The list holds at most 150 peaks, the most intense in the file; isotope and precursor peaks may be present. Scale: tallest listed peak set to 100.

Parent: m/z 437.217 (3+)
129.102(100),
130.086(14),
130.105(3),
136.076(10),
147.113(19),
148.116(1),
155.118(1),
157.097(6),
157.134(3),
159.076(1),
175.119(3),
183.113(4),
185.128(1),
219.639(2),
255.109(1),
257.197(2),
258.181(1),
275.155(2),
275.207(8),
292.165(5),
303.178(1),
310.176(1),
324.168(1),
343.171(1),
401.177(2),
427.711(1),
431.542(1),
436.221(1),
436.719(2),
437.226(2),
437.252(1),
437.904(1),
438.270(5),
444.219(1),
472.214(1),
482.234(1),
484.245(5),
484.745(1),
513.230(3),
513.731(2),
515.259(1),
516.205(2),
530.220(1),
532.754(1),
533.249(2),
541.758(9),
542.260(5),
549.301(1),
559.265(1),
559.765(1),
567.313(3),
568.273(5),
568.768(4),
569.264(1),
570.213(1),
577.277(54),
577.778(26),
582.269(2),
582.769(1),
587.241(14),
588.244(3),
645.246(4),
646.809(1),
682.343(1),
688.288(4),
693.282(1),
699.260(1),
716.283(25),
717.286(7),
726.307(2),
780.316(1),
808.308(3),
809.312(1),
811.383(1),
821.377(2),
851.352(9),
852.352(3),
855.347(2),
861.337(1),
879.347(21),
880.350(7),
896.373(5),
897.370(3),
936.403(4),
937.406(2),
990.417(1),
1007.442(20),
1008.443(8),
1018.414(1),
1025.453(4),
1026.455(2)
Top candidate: (carb)-IADREDEYKK - 99%
Formula: C55H88N16O21 | Monoisotopic mass: 1308.6310 Da | Backbone bonds with an ion: 9 of 9 | Observed mass: 1308.629 Da | Order not shown by the fragments: none
Assignments: a(1)+ = 129.102; y(1)-NH3+ = 130.086; a(1)+ 13C = 130.105; imm(Y) = 136.076; y(1)+ = 147.113; y(1)+ 13C = 148.116; b(1)+ = 157.097; y(3)++ = 219.639; y(2)-H2O+ = 257.197; y(2)-NH3+ = 258.181; y(4)-H2O++ = 275.155; y(2)+ = 275.207; int. YK = 292.165; int. ADR = 343.171; int. DRE = 401.177; p-NH3+++ = 431.542; int. ADRE = 472.214; b(4)-NH3+ = 482.234; y(7)++ = 484.245; y(7)++ 13C = 484.745; int. DRED = 516.205; int. REDE = 530.220; y(8)-H2O++ = 532.754; y(8)-NH3++ = 533.249; y(8)++ = 541.758; y(8)++ 13C = 542.260; y(4)-H2O+ = 549.301; y(4)+ = 567.313; y(9)-H2O++ = 568.273; y(9)++ = 577.277; y(9)++ 13C = 577.778; b(9)++ = 582.269; b(9)++ 13C = 582.769; y(5)+ = 682.343; b(6)-NH3+ = 726.307; y(6)+ = 811.383; b(7)-NH3+ = 855.347; b(8)-NH3+ = 1018.414

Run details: In terms of species, the sample is from Homo sapiens. Experimental condition: clinical group: histologically normal; time: fetal; material: testis; extract: basic reversed-phase peptide fractionation; method: basic reversed-phase fractionation, LTQ Orbitrap Elite; fraction: 01. Proteins were cut into peptides with trypsin. Tandem mass spectra were obtained by HCD.